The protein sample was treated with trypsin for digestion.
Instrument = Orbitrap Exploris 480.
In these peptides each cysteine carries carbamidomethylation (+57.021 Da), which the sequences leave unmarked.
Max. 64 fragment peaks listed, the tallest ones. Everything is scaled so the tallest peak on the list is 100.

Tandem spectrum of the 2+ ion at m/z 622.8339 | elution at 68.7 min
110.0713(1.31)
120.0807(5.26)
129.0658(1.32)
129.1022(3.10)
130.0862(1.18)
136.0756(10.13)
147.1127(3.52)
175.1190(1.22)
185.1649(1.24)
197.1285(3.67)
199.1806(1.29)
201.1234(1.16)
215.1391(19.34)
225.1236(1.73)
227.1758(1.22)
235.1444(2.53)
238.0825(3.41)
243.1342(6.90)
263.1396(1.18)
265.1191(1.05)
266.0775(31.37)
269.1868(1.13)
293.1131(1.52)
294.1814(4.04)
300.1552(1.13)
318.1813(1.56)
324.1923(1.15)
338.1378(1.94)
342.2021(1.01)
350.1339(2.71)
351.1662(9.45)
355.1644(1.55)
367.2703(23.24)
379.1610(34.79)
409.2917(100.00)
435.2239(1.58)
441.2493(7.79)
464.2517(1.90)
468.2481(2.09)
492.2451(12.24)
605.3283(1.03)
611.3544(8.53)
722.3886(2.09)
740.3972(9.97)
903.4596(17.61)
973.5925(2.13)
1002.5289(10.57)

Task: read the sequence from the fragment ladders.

The 2+ precursor ion, m/z 622.8339, has neutral mass 1243.653 Da.

Start at 19.018 (water plus a proton) and follow the y series from the C-terminus:
y1 147.1127: +128.0949 = K
y2 294.1814: +147.0687 = F
y3 441.2493: +147.0679 = F
y5 611.3544: +170.1051 = possibly A + V, or G + L/I (order not shown)
y6 740.3972: +129.0428 = E
y7 903.4596: +163.0624 = Y
y8 1002.5289: +99.0693 = V
Intact peptide (MH+) less the final y ion: 242.13 = possibly E + L/I, or K + N (order not shown)

In the b series, reading runs from the N-terminus and begins at a proton (1.007):
b2 243.1342: +242.1269 = possibly E + L/I, or K + N (order not shown)
b3 342.2021: +99.0679 = V

That gives [242.1269]VYE[170.1051]FFK; these steps do not settle the rest.

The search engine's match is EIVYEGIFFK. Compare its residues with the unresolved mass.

Gap 242.1269 -> EI (242.127)
Gap 170.1051 -> GI (170.106)
Calculated mass 1243.649 Da; observed 1243.653 Da.

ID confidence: 99%
Ions assigned: 120.0807 immonium F, 129.1022 y1-H2O, 130.0862 y1-NH3, 136.0756 immonium Y, 147.1127 y1, 215.1391 a2, 225.1236 b2-H2O, 243.1342 b2, 294.1814 y2, 300.1552 internal EGI, 318.1813 internal GIF, 324.1923 b3-H2O, 342.2021 b3, 350.1339 internal YEG, 441.2493 y3, 611.3544 y5, 722.3886 y6-H2O, 740.3972 y6, 903.4596 y7, 1002.5289 y8